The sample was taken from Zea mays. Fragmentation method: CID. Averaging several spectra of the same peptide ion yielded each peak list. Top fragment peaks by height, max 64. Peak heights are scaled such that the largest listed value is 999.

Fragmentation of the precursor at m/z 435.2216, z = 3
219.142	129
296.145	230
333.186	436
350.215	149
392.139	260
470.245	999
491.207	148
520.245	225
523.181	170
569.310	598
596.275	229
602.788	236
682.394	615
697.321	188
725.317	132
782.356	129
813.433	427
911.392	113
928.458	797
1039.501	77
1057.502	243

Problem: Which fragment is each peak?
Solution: 333.19 -> y2 +WK; 470.25 -> y3 +H; 569.31 -> y4 +V; 682.39 -> y5 +L; 813.43 -> y6 +M; 928.46 -> y7 +D; 1057.50 -> y8 +E; 602.79 -> y9^2 +F; 491.21 -> b4; 520.25 -> y8-18^2; 350.22 -> internal-LVH; 392.14 -> internal-FED; 523.18 -> internal-FEDM

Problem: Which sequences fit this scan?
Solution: VFEDMLVHWK
Estimated confidence: 99%

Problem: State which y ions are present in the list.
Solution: y2, y3, y4, y5, y6, y7, y8 and y9.

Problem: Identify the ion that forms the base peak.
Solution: Assignment for m/z 470.245: y3, i.e. the last 3 residues (HWK), charge 1+.

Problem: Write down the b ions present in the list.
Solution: b4.

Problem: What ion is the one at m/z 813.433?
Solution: Ion: y6. m/z: 813.433. Corresponds to the last 6 residues (MLVHWK), charge 1+.